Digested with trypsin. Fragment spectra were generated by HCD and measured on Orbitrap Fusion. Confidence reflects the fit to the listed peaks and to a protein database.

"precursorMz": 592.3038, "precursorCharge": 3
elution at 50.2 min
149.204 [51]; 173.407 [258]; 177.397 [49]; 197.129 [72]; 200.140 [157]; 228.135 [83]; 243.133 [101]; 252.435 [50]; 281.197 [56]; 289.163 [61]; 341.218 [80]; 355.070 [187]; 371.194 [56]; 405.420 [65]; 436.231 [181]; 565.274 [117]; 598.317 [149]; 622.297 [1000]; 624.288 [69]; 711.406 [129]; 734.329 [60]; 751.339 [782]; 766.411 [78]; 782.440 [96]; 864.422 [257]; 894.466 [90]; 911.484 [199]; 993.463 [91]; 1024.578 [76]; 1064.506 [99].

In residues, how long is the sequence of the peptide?
Length: 15 residues.

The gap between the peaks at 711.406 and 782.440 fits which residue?
A residue mass of 71.037, that of alanine (A), matches the observed gap of 71.034.

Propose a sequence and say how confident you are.
NLLQELAQ(+0.98)LEGEFNR (prob. 0.99)

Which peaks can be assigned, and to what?
y2+ 289.163
y3+ 436.231
y4+ 565.274
y5+ 622.297
y6+ 751.339
y7+ 864.422
y8+ 993.463
y9+ 1064.506
b2+ 228.135
b3+ 341.218
b5+ 598.317
b6+ 711.406
b7+ 782.440
b8+ 911.484
b9+ 1024.578
b8-NH3+ 894.466
a2+ 200.140
EL internal 243.133
LQE internal 371.194

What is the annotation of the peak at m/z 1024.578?
The identity of the m/z 1024.578 peak is b9+: the first 9 residues (NLLQELAQL), charge 1+.

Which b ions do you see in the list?
b2, b3, b5, b6, b7, b8 and b9.